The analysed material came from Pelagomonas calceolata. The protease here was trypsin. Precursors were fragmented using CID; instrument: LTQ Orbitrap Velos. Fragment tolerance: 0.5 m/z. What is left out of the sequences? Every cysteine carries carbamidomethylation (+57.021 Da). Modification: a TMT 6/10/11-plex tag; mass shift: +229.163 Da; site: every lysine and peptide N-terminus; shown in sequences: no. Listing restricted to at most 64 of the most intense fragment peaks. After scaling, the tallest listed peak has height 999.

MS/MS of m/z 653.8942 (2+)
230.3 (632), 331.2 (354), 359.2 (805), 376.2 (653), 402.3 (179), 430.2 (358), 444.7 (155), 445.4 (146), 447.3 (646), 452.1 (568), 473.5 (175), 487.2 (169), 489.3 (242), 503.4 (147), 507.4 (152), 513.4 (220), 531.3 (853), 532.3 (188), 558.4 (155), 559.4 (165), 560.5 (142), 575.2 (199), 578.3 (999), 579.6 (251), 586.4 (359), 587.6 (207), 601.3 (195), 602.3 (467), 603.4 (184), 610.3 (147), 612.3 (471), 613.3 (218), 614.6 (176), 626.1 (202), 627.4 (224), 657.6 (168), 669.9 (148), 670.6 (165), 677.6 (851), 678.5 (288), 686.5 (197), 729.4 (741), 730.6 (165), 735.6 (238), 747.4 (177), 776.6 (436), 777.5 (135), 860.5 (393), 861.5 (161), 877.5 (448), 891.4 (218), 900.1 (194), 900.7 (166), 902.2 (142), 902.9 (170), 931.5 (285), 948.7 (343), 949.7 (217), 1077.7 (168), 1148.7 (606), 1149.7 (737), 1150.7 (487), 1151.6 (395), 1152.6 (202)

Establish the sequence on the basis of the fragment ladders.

The precursor at m/z 653.8942 with charge 2+ has a neutral mass of 1305.774 Da.

The y ions, taken from the C-terminus, build up from water plus a proton (19.018):
y1 376.2: +357.2 = K(+229.16)
y2 447.3: +71.1 = A
y3 578.3: +131.0 = M
y5 776.6: +198.3 = a gap that may be P + T, or V + V (this step gives no order)
y6 877.5: +100.9 = T
y7 948.7: +71.2 = A
From the last y ion to the intact peptide (MH+): 358.1 = E with the terminal +229.16

We read the b series from the N-terminus, starting from a proton (1.007):
b1 359.2: +358.2 = E with the terminal +229.16
b2 430.2: +71.0 = A
b3 531.3: +101.1 = T
b5 729.4: +198.1 = a gap that may be P + T, or V + V (this step gives no order)
b6 860.5: +131.1 = M
b7 931.5: +71.0 = A
How far from the last b ion to MH+ minus water? 357.3 = K(+229.16)

Combined: EAT[198.1 Da]MAK. These steps give only the mass of each gap.

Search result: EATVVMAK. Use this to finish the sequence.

The gap of 198.1 is VV, calculated 198.137.
Whole peptide: calculated 1305.773 Da, measured 1305.774.

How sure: confident
Annotated peaks:
- 578.3: y3
- 531.3: b3
- 359.2: b1
- 729.4: b5
- 376.2: y1
- 447.3: y2
- 612.3: b4-H2O
- 877.5: y6
- 776.6: y5
- 860.5: b6
- 430.2: b2
- 331.2: a1
- 948.7: y7
- 931.5: b7
- 513.4: b3-H2O
- 613.3: b4-H2O 13C
- 949.7: y7 13C
- 532.3: b3 13C
- 402.3: a2
- 861.5: b6 13C
- 503.4: a3
- 777.5: y5 13C